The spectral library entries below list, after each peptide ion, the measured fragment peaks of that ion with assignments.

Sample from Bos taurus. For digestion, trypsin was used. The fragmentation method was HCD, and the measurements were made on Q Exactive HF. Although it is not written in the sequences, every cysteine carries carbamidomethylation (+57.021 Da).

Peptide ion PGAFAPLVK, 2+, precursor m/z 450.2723
    120.0809;2272 "imm. F"
    127.0866;1573 "a2"
    129.1023;1991 "y1-H2O"
    130.0864;2472 "y1-NH3"
    147.1128;4714 "y1"
    155.0816;6577 "b2"
    175.1188;2524
    183.1128;757
    183.1486;1562 "int. PL-CO"
    185.0914;970
    187.1086;603
    200.1403;541
    201.1244;720
    211.1438;3171 "int. PL"
    219.1154;553
    226.1184;4675 "b3"
    228.1346;1589
    228.1688;834 "y2-H2O"
    235.1090;1277
    237.1229;1151
    246.1808;3813 "y2"
    271.1442;851
    276.1347;1781 "int. GAF"
    280.1113;1626
    282.1809;979 "int. APL"
    294.1810;1875
    310.2121;2191 "int. PLV"
    325.1497;1099
    345.1922;1680 "a4"
    347.1699;922 "int. GAFA"
    358.2073;519
    367.2452;872
    373.1848;1497 "b4"
    375.2341;1733
    393.2484;643
    416.2279;2279 "a5"
    429.2488;617 "int. FAPL"
    437.2135;1907
    444.2231;6870 "b5"
    456.3170;10000 "y4"
    486.3228;726
    513.2849;581 "a6"
    514.3112;2571
    527.3547;2583 "y5"
    530.3293;1111
    541.2759;1278 "b6"
    552.2397;1863
    557.3062;1156
    561.3126;2050
    593.3636;978
    599.4035;1567
    626.3639;1537 "a7"
    627.3945;2124
    643.4147;1022
    649.2888;2551
    654.3558;2290 "b7"
    656.3688;834
    670.4370;1006
    674.4091;3984
    675.4219;588
    745.4575;2135 "y7"
    771.4498;795
    788.4415;1447
    802.4794;8867 "y8"
Estimated confidence: 99%